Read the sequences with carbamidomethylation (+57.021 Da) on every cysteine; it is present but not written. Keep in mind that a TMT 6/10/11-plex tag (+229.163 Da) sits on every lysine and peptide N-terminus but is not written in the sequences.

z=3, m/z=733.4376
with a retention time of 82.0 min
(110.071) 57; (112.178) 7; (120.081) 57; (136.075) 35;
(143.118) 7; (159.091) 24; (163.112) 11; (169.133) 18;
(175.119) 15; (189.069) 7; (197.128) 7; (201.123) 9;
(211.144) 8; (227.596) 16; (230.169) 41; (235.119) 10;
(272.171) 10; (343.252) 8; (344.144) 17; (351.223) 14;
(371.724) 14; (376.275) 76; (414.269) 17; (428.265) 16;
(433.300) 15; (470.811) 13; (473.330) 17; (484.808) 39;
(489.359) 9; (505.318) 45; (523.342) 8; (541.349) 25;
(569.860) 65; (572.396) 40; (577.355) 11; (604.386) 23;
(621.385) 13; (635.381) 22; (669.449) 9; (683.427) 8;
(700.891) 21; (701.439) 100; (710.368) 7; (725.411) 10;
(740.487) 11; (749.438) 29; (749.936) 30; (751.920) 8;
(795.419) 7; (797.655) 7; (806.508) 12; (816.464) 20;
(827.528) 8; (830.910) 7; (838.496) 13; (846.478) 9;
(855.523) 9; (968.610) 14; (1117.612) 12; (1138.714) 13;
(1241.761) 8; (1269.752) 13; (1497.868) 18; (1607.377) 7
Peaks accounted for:
376.275	y1 +K
505.318	y2 +E
604.386	y3 +V
701.439	y4 +P
351.223	y4(2+)
816.464	y5 +D
1117.612	y8 +GML
371.724	b5(2+)
855.523	b6 +I
428.265	b6(2+)
968.610	b7 +L
484.808	b7(2+)
541.349	b8(2+) +L
1138.714	b9 +G
569.860	b9(2+)
1269.752	b10 +M
635.381	b10(2+)
1497.868	b12 +LD
749.438	b12(2+)
683.427	y4-H2O
725.411	b5-NH3
838.496	b6-NH3
827.528	a6
1241.761	a10
169.133	int PV-CO
189.069	int GM
197.128	int PV
230.169	tag ion
749.936	b12(2+) 13C
Candidates, best first: {"GRDLAILLGMLDPVEK": 0.99}
Precursor error: -0.0 ppm
Cleavages seen: 11 of 15
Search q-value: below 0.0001
Organism: Mus musculus
Observed mass: 2197.291 Da
Residues whose order the peaks leave open: G1-A5

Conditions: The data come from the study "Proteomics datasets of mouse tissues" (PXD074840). Sampled organism(s): Mus musculus. Sample details: strain: C57BL/6N; sex: male and female mixed in TMT set. enzyme=trypsin. The fragmentation method was HCD, and the measurements were made on Orbitrap Exploris 240.